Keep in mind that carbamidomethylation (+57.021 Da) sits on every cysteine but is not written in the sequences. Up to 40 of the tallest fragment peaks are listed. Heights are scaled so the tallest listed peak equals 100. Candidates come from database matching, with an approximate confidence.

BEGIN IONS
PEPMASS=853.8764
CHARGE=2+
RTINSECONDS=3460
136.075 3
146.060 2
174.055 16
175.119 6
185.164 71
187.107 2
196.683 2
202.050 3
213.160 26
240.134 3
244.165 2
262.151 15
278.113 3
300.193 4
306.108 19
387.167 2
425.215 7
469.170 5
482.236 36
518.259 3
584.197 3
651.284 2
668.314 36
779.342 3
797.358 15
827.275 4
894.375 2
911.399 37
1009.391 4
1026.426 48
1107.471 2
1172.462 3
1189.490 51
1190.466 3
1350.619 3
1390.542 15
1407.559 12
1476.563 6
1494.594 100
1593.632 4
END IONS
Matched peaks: 136.075 = immonium Y, 175.119 = y1, 185.164 = a2, 187.107 = internal VS, 213.160 = b2, 262.151 = y2, 278.113 = internal SW[Dioxidation]-CO, 300.193 = b3, 306.108 = internal SW[Dioxidation], 425.215 = y3, 469.170 = internal SW[Dioxidation]Y, 482.236 = y4, 518.259 = b4, 584.197 = internal SW[Dioxidation]YD, 651.284 = y5-NH3, 668.314 = y5, 779.342 = y6-H2O, 797.358 = y6, 894.375 = y7-NH3, 911.399 = y7, 1009.391 = y8-NH3, 1026.426 = y8, 1172.462 = y9-NH3, 1189.490 = y9, 1390.542 = y10-NH3, 1407.559 = y10, 1494.594 = y11
Top hit: LVSW[Dioxidation]YDNEWGYSR - high
Modifications: dioxidation on W4
Calculated mass: 1705.7372 Da
Cleavages seen: 11 of 12
Source protein: Glyceraldehyde-3-phosphate dehydrogenase (GPD, Q8WZN0)
Residues: 309-321
Order not fixed by the main ion series: L1-V2

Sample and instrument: Sample: Sordaria macrospora. Sample conditions: strain: R19027 (wild type); genotype: wild type; genome: PRJNA391581; material: mycelium; time: 7 days; medium: BMM liquid medium; method: trypsin digestion, pH 8. Cleavage enzyme: trypsin.